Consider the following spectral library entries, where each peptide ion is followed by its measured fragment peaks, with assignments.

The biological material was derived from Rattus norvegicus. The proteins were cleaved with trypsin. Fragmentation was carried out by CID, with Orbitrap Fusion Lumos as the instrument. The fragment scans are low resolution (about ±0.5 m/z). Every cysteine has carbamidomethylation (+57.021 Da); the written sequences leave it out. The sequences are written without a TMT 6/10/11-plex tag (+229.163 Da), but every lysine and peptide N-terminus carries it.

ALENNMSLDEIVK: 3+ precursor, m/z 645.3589
230.23, 1%; 245.10, 2%;
358.14, 2%; 375.29, 2%;
376.21, 35% (y1); 377.23, 3% (y1 iso1);
445.17, 2%; 451.64, 2%;
457.26, 2% (y2-H2O); 473.32, 1%;
474.31, 3%; 475.36, 59% (y2);
476.40, 3% (y2 iso1); 486.28, 2%;
495.44, 3% (b7++); 542.85, 9% (b8-H2O++);
545.31, 1%; 551.91, 4% (b8++);
558.26, 1%; 562.45, 1%;
587.59, 1%; 588.51, 10% (y3);
600.77, 2%; 601.49, 1%;
609.50, 7% (b9++); 610.43, 1%;
621.41, 1%; 623.08, 1%;
627.21, 3%; 633.43, 2%;
636.31, 4%; 639.21, 1%;
657.43, 1%; 659.84, 1%;
665.43, 3%; 673.23, 1%;
673.88, 36% (b10++); 674.82, 2%;
716.31, 4%; 717.30, 3%;
721.45, 2% (b11-H2O++); 730.45, 100% (b11++);
731.65, 2%; 770.61, 1%;
771.37, 3% (b5); 780.02, 69% (b12++);
832.47, 4% (y5); 844.81, 1%;
902.44, 6% (b6); 903.40, 2% (b6 iso1);
971.42, 1%; 989.45, 2% (b7);
1032.55, 1% (y7); 1102.56, 5% (b8);
1346.66, 3% (b10)
Confidence in the match: confident, 99%

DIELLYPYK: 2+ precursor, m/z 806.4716
345.25, 18% (b1); 376.26, 28% (y1);
458.27, 9% (b2); 463.39, 11%;
464.53, 100%; 473.33, 9%;
527.26, 7%; 587.36, 45% (b3);
588.40, 31%; 618.43, 9% (y3-H2O);
636.37, 97% (y3); 637.36, 54% (y3 iso1);
672.23, 10%; 700.44, 51% (b4);
701.40, 27% (b4 iso1); 715.66, 9%;
727.52, 8%; 741.19, 8%;
742.06, 9%; 771.66, 17%;
775.99, 9%; 779.67, 19%;
782.38, 8% (y4-NH3); 783.84, 10%;
785.65, 22%; 786.54, 13%;
788.75, 17%; 790.94, 41%;
794.90, 21%; 798.00, 27%;
799.46, 43% (y4); 800.44, 37%;
813.43, 34% (b5); 814.49, 24%;
840.64, 11%; 842.90, 11%;
873.48, 26%; 874.21, 9%;
899.57, 10%; 912.43, 16% (y5);
913.48, 22%; 932.90, 7%;
949.45, 9%; 969.52, 8%;
976.57, 52% (b6); 977.58, 52%;
1022.16, 11%; 1025.62, 14% (y6);
1026.69, 19%; 1055.58, 7% (b7-H2O);
1066.29, 52%; 1092.65, 11%;
1131.02, 13%; 1131.88, 9%;
1148.80, 25%; 1149.51, 19%;
1150.20, 7%; 1154.69, 9% (y7);
1155.62, 14%; 1237.63, 7%;
1267.70, 7% (y8); 1268.70, 10%;
1454.80, 21%; 1455.81, 15%
Confidence in the match: confident, 99%